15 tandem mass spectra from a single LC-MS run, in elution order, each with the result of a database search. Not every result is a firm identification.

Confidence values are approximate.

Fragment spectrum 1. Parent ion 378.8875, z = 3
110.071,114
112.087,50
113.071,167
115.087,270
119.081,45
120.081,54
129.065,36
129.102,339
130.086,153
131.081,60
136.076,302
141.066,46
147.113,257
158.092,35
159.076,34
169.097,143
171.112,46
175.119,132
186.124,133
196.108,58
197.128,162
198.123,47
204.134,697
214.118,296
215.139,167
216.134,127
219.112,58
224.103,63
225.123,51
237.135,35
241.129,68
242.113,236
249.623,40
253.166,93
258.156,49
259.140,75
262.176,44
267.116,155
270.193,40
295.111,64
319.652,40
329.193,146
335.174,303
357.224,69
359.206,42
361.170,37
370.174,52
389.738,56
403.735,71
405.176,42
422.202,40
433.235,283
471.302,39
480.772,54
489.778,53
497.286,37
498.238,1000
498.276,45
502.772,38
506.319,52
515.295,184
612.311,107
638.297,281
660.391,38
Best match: LRPRPGEPGR
Probability correct: 0.50
Observed mass: 1133.641 Da
Assigned peaks:
* 112.09 = imm. R-NH3
* 158.09 = y1-NH3
* 175.12 = y1
* 253.17 = b2-NH3
* 262.18 = b4++
* 270.19 = b2
* 329.19 = y3
* 403.74 = b7++
* 433.24 = y8++
* 480.77 = b9++
* 502.77 = y9-NH3++
* 506.32 = b4-NH3
* 612.31 = y6
* 660.39 = b6-NH3

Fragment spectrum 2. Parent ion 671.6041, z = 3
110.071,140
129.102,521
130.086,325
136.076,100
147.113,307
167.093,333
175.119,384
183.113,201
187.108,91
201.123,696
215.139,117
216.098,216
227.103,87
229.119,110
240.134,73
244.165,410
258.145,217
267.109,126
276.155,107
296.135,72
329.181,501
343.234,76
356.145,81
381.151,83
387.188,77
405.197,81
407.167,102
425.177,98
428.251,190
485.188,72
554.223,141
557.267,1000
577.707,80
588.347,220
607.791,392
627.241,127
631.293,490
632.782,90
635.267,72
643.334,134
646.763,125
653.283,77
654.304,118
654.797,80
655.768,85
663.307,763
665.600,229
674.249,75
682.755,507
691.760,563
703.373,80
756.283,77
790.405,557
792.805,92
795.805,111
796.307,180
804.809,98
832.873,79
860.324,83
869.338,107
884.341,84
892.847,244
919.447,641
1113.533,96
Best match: EVAENQQNQTSDPEEEK and a calcium ion in place of two protons (+37.947 Da), position not fixed by the fragments
Probability correct: 0.40
Observed mass: 2011.790 Da
Assigned peaks:
* 129.10 = y1-H2O
* 130.09 = y1-NH3
* 147.11 = y1
* 201.12 = a2
* 229.12 = b2
* 258.15 = y2-H2O
* 276.16 = y2
* 356.15 = PEE internal
* 387.19 = y3-H2O
* 405.20 = y3
* 485.19 = PEEE internal
* 631.29 = y5
* 653.28 = b6-H2O
* 665.60 = prec-H2O+++
* 792.81 = y13++
* 884.34 = y15-NH3++
* 892.85 = y15++

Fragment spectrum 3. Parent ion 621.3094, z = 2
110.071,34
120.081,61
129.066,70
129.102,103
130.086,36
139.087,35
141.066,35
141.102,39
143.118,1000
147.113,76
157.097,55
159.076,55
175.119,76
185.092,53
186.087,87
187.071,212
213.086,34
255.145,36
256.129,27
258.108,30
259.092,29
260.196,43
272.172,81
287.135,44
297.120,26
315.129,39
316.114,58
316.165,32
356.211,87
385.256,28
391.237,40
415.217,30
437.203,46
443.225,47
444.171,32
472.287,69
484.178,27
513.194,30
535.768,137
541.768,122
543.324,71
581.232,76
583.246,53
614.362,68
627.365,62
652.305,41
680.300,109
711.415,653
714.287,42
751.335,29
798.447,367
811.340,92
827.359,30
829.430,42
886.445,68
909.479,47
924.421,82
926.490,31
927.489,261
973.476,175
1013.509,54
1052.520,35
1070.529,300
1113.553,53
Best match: GAGEESPAASLPR
Probability correct: 0.99
Modified residues: none; Calculated mass: 1240.6048 Da; Explained intensity: 39%; Observed mass: 1240.604 Da
Assigned peaks:
* 129.07 = b2
* 175.12 = y1
* 186.09 = b3
* 255.15 = y2-NH3
* 256.13 = SPA internal
* 258.11 = AGE internal
* 272.17 = y2
* 287.14 = a4
* 297.12 = b4-H2O
* 315.13 = b4
* 316.11 = GEE internal
* 356.21 = y7++
* 385.26 = y3
* 444.17 = b5
* 472.29 = y4
* 513.19 = b6-H2O
* 543.32 = y5
* 614.36 = y6
* 711.42 = y7
* 798.45 = y8
* 909.48 = y9-H2O
* 927.49 = y9
* 1113.55 = y11

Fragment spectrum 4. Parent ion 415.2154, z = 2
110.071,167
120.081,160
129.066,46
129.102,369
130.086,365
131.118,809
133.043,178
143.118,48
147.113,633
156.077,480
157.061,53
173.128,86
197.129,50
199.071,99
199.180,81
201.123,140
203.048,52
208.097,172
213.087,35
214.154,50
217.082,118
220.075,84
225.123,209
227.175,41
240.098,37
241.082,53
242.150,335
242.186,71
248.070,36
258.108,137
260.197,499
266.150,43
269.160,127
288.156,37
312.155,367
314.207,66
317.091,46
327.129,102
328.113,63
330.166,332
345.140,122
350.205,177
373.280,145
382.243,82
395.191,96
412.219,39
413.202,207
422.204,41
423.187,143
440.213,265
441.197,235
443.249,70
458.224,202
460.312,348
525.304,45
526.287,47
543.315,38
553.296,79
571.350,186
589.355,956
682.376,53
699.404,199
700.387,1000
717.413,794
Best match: unidentified
Observed mass: 828.416 Da

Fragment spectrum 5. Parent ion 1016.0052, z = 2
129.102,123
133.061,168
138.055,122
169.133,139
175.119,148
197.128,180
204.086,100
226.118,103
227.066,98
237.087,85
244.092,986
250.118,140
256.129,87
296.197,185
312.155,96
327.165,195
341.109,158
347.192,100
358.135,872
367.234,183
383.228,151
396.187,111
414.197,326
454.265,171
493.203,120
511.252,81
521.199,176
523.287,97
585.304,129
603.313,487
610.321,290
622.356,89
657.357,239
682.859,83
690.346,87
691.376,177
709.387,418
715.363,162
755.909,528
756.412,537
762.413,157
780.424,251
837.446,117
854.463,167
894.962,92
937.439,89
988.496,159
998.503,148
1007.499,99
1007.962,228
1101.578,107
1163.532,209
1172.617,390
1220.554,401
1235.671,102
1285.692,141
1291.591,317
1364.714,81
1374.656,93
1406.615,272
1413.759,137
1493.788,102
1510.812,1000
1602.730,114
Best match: DQNYPGAIAIHH[+57.0215]PNVAEK
Probability correct: 0.40
Not ruled out: DQNYPGAIAIH[+57.0215]HPNVAEK - 0.35
These differ only in where the modification sits.
Observed mass: 2029.996 Da
Assigned peaks (top candidate):
* 129.10 = y1-H2O
* 226.12 = PGA internal
* 227.07 = b2-NH3
* 244.09 = b2
* 341.11 = b3-NH3
* 347.19 = y3
* 358.14 = b3
* 414.20 = NVAE internal
* 493.20 = a4
* 511.25 = PNVAE internal
* 521.20 = b4
* 657.36 = y6
* 755.91 = y14++
* 756.41 = y14++ M+1
* 837.45 = y15++
* 988.50 = y8
* 1007.50 = prec-NH3++
* 1101.58 = y9
* 1172.62 = y10
* 1285.69 = y11
* 1374.66 = b12
* 1413.76 = y13
* 1493.79 = y14-NH3
* 1510.81 = y14

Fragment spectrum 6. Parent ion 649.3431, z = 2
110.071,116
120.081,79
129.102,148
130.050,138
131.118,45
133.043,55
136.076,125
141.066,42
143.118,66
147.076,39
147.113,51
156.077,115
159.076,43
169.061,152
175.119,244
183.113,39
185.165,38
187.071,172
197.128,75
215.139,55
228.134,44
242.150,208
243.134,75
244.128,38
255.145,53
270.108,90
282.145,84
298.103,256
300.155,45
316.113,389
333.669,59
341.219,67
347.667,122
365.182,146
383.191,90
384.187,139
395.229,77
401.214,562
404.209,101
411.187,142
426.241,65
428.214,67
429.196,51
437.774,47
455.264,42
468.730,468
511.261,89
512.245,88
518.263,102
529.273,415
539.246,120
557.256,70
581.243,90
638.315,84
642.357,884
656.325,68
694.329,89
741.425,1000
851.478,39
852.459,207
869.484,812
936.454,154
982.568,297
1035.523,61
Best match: EGELQVIQPER
Probability correct: 0.99
Modified residues: none; Calculated mass: 1296.6674 Da; Explained intensity: 70%; Observed mass: 1296.672 Da
Assigned peaks:
* 159.08 = a2
* 169.06 = b2-H2O
* 175.12 = y1
* 187.07 = b2
* 215.14 = EL-CO internal
* 228.13 = QV internal
* 242.15 = LQ internal
* 243.13 = EL internal
* 282.15 = GEL-H2O internal
* 298.10 = b3-H2O
* 300.16 = GEL internal
* 316.11 = b3
* 341.22 = LQV internal
* 384.19 = y3-NH3
* 401.21 = y3
* 411.19 = b4-H2O
* 426.24 = y7-H2O++
* 428.21 = GELQ internal
* 429.20 = b4
* 511.26 = y4-H2O
* 512.25 = y4-NH3
* 529.27 = y4
* 539.25 = b5-H2O
* 557.26 = b5
* 638.32 = b6-H2O
* 642.36 = y5
* 656.33 = b6
* 741.43 = y6
* 851.48 = y7-H2O
* 852.46 = y7-NH3
* 869.48 = y7
* 982.57 = y8

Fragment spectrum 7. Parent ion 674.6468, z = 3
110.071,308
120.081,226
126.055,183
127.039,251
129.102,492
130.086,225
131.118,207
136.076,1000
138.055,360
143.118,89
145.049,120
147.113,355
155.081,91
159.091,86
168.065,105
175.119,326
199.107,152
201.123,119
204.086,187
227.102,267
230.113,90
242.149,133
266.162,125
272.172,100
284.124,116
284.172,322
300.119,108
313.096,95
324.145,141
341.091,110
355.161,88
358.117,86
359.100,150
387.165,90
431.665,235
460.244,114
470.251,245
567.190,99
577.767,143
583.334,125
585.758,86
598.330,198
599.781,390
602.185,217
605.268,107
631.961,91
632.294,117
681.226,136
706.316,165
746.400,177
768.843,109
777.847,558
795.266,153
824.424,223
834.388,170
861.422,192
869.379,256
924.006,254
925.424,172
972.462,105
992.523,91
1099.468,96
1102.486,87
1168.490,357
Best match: AGPELPSGDPAPAPEGPTAPR with a calcium ion in place of two protons (+37.947 Da); the site is not settled
Probability correct: 0.40
Observed mass: 2020.919 Da
Assigned peaks:
* 175.12 = y1
* 272.17 = y2
* 355.16 = b4
* 598.33 = y6
* 631.96 = y19+++
* 632.29 = y19+++ M+1
* 768.84 = y16-H2O++
* 777.85 = y16++
* 824.42 = y8
* 834.39 = y17++
* 992.52 = y10

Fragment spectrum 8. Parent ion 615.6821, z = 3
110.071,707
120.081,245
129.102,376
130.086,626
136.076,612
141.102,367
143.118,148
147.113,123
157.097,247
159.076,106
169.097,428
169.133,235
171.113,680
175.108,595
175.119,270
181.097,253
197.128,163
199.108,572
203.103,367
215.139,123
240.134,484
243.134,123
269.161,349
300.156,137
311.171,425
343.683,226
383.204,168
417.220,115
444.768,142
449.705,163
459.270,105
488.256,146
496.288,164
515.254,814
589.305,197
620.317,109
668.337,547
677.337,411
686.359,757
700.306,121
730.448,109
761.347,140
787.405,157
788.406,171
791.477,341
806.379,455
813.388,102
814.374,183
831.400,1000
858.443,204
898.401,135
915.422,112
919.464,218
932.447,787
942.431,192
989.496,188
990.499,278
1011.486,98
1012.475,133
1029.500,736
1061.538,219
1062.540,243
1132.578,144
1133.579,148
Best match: KHLEGLLPVATPTAGGQR
Probability correct: 0.99
Modified residues: none; Calculated mass: 1844.0268 Da; Explained intensity: 17%; Observed mass: 1844.024 Da
Assigned peaks:
* 110.07 = imm. H
* 175.12 = y1
* 343.68 = y7++
* 417.22 = y4
* 444.77 = b8++
* 488.26 = y5
* 589.31 = y6
* 686.36 = y7
* 787.41 = y8
* 791.48 = b7
* 858.44 = y9

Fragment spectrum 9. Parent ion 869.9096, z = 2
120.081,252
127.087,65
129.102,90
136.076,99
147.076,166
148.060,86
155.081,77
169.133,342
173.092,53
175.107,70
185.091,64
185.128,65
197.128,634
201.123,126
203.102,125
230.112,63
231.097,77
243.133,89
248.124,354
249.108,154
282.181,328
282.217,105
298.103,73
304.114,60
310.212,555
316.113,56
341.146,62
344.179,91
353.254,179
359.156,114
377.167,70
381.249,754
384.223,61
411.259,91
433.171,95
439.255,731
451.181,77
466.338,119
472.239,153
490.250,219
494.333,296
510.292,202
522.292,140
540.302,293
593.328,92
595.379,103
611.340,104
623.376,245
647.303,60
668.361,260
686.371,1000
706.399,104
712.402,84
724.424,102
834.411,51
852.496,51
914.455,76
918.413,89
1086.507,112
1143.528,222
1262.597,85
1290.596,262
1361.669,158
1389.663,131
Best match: IVDRIDSDGDGFVTTE
Probability correct: 0.90
Modified residues: none; Calculated mass: 1737.8057 Da; Explained intensity: 15%; Observed mass: 1737.805 Da
Assigned peaks:
* 120.08 = imm. F
* 148.06 = y1
* 231.10 = y2-H2O
* 249.11 = y2
* 712.40 = b6
* 914.46 = b8
* 1086.51 = b10
* 1143.53 = b11
* 1262.60 = a12
* 1290.60 = b12
* 1361.67 = a13
* 1389.66 = b13

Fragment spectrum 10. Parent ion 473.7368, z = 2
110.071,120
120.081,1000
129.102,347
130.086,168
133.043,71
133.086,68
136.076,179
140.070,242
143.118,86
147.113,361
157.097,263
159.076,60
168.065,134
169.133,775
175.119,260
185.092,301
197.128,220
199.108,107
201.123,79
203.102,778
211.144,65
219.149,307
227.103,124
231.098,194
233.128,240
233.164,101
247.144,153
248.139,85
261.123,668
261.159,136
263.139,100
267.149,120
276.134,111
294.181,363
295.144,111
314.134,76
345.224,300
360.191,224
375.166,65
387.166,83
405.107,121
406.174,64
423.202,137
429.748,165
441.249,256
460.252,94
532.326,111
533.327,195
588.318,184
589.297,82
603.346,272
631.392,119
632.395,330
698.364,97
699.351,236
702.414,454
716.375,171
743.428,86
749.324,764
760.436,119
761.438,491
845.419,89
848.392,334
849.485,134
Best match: TEQFFFK
Probability correct: 0.99
Modified residues: none; Calculated mass: 945.4596 Da; Explained intensity: 30%; Observed mass: 945.459 Da
Assigned peaks:
* 120.08 = imm. F
* 129.10 = y1-H2O
* 130.09 = y1-NH3
* 147.11 = y1
* 203.10 = a2
* 231.10 = b2
* 294.18 = y2
* 423.20 = QFF internal
* 441.25 = y3
* 588.32 = y4
* 699.35 = y5-NH3
* 716.38 = y5
* 845.42 = y6

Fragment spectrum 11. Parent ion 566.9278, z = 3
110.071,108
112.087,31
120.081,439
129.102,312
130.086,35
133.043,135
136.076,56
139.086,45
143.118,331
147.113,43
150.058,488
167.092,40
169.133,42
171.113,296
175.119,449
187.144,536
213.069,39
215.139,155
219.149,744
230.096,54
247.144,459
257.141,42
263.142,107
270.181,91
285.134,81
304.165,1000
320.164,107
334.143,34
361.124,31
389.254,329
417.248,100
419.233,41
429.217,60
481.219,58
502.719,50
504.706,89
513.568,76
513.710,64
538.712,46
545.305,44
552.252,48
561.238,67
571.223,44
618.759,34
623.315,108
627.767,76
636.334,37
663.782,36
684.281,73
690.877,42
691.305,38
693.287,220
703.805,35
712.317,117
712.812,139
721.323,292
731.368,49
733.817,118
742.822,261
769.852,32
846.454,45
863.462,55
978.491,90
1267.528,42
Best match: TLVMLDEQGEQLER with a calcium ion in place of two protons (+37.947 Da) (unlocalised)
Probability correct: 0.90
Observed mass: 1697.762 Da
Assigned peaks:
* 112.09 = imm. R-NH3
* 175.12 = y1
* 187.14 = a2
* 215.14 = b2
* 304.17 = y2
* 417.25 = y3
* 504.71 = y8-H2O++
* 513.71 = y8++
* 545.31 = y4
* 571.22 = y9++
* 618.76 = y10-H2O++
* 627.77 = y10++
* 684.28 = y11-H2O++
* 693.29 = y11++
* 731.37 = y6
* 733.82 = y12-H2O++
* 742.82 = y12++

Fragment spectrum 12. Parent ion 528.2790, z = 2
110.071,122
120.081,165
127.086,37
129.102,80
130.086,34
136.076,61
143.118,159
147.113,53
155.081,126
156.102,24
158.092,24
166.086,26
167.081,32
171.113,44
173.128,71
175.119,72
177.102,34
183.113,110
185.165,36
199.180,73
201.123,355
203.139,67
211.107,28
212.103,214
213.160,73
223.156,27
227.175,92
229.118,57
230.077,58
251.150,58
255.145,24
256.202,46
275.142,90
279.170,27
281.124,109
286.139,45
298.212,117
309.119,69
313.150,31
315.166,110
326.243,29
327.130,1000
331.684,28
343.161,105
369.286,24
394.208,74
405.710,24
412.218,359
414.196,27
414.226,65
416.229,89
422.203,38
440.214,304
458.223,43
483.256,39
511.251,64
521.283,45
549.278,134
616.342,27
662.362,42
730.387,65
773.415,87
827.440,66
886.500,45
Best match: EVPNTVHLF
Probability correct: 0.99
Modified residues: none; Calculated mass: 1054.5447 Da; Explained intensity: 36%; Observed mass: 1054.543 Da
Assigned peaks:
* 110.07 = imm. H
* 120.08 = imm. F
* 166.09 = y1
* 201.12 = a2
* 211.11 = b2-H2O
* 229.12 = b2
* 279.17 = y2
* 313.15 = PNT internal
* 315.17 = NTV internal
* 405.71 = y7-NH3++
* 412.22 = a4
* 414.23 = y7++
* 416.23 = y3
* 422.20 = b4-H2O
* 440.21 = b4
* 549.28 = PNTVH internal
* 616.34 = y5
* 662.36 = PNTVHL internal
* 730.39 = y6
* 827.44 = y7

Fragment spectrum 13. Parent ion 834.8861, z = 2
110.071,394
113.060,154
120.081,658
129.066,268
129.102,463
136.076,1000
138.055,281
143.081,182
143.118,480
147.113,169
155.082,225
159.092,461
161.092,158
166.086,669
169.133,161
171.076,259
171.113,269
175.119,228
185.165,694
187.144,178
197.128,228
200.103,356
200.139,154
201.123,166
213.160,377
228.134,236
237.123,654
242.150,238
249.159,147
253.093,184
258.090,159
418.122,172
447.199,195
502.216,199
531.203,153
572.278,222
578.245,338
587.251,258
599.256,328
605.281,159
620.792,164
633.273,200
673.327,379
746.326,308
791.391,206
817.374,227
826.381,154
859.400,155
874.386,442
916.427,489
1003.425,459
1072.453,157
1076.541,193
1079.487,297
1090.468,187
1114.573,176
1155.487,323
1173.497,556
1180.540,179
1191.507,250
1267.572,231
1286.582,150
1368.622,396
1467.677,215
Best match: GQFHEFQESTIGAAF
Probability correct: 0.99
Modified residues: none; Calculated mass: 1667.7580 Da; Explained intensity: 33%; Observed mass: 1667.758 Da
Assigned peaks:
* 110.07 = imm. H
* 120.08 = imm. F
* 166.09 = y1
* 200.10 = GAA internal
* 237.12 = y2
* 242.15 = IGA internal
* 502.22 = b8++
* 587.25 = b10-H2O++
* 599.26 = b5
* 746.33 = b6
* 874.39 = b7
* 1003.43 = b8
* 1072.45 = b9-H2O
* 1090.47 = b9
* 1173.50 = b10-H2O
* 1191.51 = b10
* 1286.58 = b11-H2O

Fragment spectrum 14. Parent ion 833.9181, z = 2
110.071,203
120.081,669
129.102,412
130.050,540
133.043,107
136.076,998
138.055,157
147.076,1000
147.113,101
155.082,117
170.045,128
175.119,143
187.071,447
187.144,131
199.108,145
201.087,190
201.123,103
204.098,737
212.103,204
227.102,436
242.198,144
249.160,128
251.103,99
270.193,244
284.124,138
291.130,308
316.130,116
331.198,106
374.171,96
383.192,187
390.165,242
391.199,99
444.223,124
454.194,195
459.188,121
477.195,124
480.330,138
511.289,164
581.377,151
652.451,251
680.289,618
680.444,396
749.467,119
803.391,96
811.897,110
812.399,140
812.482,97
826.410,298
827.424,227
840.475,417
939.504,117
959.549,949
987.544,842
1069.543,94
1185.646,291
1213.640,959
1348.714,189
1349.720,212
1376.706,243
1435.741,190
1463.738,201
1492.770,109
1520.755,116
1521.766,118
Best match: RIPLTVC[+57.0215]FPEYSGQ
Probability correct: 0.99
Modified residues: carbamidomethylation on C7; Calculated mass: 1665.8185 Da; Explained intensity: 76%; Observed mass: 1665.822 Da
Assigned peaks:
* 120.08 = imm. F
* 130.05 = y1-NH3
* 133.04 = imm. C(cam)
* 136.08 = imm. Y
* 147.08 = y1
* 187.07 = y2-NH3
* 199.11 = PE-CO internal
* 201.12 = TV internal
* 204.10 = y2
* 227.10 = PE internal
* 242.20 = a2
* 251.10 = YS internal
* 270.19 = b2
* 291.13 = y3
* 374.17 = FPE internal
* 390.17 = PEY internal
* 454.19 = y4
* 477.20 = PEYS internal
* 480.33 = b4
* 581.38 = b5
* 652.45 = a6
* 680.29 = y6
* 680.44 = b6
* 812.48 = a7
* 840.48 = b7
* 959.55 = a8
* 987.54 = b8
* 1185.65 = a10
* 1213.64 = b10
* 1348.71 = a11
* 1349.72 = a11 M+1
* 1376.71 = b11
* 1435.74 = a12
* 1463.74 = b12
* 1492.77 = a13
* 1520.76 = b13
* 1521.77 = b13 M+1

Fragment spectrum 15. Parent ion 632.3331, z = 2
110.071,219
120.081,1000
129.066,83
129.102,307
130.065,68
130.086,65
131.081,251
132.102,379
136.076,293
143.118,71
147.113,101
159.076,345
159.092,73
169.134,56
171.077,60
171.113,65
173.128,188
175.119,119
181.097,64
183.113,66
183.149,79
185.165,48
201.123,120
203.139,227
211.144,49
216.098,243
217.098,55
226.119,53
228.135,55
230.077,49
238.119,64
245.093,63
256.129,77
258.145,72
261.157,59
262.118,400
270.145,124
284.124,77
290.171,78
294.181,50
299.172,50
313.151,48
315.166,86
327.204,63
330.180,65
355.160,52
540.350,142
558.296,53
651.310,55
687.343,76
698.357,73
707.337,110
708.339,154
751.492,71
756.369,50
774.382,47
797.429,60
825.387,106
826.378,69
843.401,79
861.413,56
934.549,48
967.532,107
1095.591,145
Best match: FNIGGPTSSISAL
Probability correct: 0.99
Modified residues: none; Calculated mass: 1262.6507 Da; Explained intensity: 35%; Observed mass: 1262.652 Da
Assigned peaks:
* 120.08 = imm. F
* 132.10 = y1
* 203.14 = y2
* 228.14 = IGG internal
* 238.12 = GPT-H2O internal
* 245.09 = b2-NH3
* 256.13 = GPT internal
* 262.12 = b2
* 290.17 = y3
* 313.15 = GGPT internal
* 687.34 = b7
* 756.37 = b8-H2O
* 774.38 = b8
* 843.40 = b9-H2O
* 861.41 = b9

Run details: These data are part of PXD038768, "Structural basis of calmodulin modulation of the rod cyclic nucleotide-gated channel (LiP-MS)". This sample is of Bos taurus origin. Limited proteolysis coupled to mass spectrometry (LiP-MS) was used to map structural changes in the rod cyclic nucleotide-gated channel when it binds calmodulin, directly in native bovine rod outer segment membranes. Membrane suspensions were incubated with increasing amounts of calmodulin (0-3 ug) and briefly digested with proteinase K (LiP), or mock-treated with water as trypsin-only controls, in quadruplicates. Sample details: material: rod outer segment membranes. Protease used: trypsin. Fragmentation was carried out by HCD, with Orbitrap Exploris 480 as the instrument.